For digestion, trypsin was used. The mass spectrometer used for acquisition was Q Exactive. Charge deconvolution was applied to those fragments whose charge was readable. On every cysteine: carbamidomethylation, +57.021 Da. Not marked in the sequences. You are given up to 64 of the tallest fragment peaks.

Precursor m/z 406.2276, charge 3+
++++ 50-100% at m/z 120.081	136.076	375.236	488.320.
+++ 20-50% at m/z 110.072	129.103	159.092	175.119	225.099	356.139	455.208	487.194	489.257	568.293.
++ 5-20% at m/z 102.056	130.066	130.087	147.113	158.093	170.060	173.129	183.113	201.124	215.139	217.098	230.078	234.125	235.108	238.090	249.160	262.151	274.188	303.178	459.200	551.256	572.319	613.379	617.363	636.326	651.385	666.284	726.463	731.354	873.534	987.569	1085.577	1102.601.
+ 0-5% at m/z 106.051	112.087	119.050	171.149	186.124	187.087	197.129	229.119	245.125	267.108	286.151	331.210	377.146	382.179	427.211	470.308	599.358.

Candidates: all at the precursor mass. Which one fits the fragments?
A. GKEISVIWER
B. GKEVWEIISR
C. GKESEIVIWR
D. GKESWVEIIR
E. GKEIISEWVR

Option: B; peptide: GKEVWEIISR. Series b and y, matched ions: 2 for A, 6 for B, 2 for C, 2 for D and 3 for E.

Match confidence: 0.99
Annotated peaks:
- E immonium, 102.056
- R-NH3 immonium, 112.087
- y1-NH3, 158.093
- W immonium, 159.092
- y1, 175.119
- b2, 186.124
- y2-NH3, 245.125
- y2, 262.151
- y3, 375.236
- y4-H2O, 470.308
- y4, 488.320
- y5-H2O, 599.358
- y5, 617.363